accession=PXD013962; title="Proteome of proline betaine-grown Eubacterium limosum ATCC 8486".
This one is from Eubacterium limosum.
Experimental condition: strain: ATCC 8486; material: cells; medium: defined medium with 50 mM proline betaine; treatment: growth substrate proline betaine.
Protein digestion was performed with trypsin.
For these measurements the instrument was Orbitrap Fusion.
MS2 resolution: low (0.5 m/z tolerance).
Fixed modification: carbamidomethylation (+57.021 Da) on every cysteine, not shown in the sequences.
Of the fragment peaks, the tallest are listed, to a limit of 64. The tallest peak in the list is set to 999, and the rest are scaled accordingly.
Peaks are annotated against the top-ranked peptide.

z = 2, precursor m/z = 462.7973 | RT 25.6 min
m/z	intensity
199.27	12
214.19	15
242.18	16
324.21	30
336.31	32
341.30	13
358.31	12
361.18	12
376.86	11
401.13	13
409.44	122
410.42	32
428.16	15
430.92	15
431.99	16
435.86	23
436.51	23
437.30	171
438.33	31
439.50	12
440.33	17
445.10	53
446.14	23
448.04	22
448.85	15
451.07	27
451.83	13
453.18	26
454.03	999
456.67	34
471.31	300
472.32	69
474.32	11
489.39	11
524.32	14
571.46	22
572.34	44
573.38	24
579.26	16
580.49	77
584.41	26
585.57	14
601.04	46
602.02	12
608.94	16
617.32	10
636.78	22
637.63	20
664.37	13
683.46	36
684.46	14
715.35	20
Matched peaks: 471.31 = y4 | 584.41 = y5 +I | 683.46 = y6 +V | 324.21 = b3-NH3 | 437.30 = b4-NH3 | 454.03 = p-H2O^2 | 438.33 = b4-NH3 isotope | 472.32 = y4 isotope | 684.46 = y6 isotope
First choice: QLVIPINK - 99%
PTMs: none
Molecular formula: C43H77N11O11
Theoretical neutral mass: 923.5804 Da
Precursor error: -0.4 ppm
Cleavages seen: 3 of 7
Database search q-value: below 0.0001
Order not shown by the fragments: Q1-L2, P5-K8